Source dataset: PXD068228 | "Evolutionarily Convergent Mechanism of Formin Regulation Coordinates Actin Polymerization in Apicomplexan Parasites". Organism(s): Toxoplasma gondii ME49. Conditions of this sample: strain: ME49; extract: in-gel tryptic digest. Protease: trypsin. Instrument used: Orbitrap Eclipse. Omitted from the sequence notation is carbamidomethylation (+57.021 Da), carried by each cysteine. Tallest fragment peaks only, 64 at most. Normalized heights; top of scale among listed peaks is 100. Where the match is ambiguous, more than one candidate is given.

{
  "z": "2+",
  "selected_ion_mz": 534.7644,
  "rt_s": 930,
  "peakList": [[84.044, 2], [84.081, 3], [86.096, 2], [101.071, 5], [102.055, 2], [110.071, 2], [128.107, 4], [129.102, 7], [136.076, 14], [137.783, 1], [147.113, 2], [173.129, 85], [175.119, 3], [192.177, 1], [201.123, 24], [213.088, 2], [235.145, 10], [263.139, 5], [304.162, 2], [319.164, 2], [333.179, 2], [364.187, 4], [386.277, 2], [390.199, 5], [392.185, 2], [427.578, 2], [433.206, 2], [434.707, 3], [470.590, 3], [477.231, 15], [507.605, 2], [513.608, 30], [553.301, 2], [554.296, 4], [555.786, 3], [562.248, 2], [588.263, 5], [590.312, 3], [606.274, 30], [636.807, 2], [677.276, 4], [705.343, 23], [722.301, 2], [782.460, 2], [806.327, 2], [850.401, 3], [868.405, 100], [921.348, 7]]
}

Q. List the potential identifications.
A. {"TVYVESGGEK": "99%"}

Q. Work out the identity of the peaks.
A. 147.113 (y1), 333.179 (y3), 390.199 (y4), 477.231 (y5), 606.274 (y6), 705.343 (y7), 868.405 (y8), 434.707 (y8++), 201.123 (b2), 364.187 (b3), 129.102 (y1-H2O), 588.263 (y6-H2O), 850.401 (y8-H2O), 173.129 (a2), 235.145 (VY-CO internal), 263.139 (VY internal), 392.185 (YVE internal), 84.044 (imm(E-H2O)), 84.081 (imm(K-NH3)), 102.055 (imm(E)), 136.076 (imm(Y))
Probable second peptide in the scan: VKEEPVDEDEEER (3+), giving 175.119 (y1), 304.162 (y2), 433.206 (y3), 562.248 (y4), 677.276 (y5), 921.348 (y7)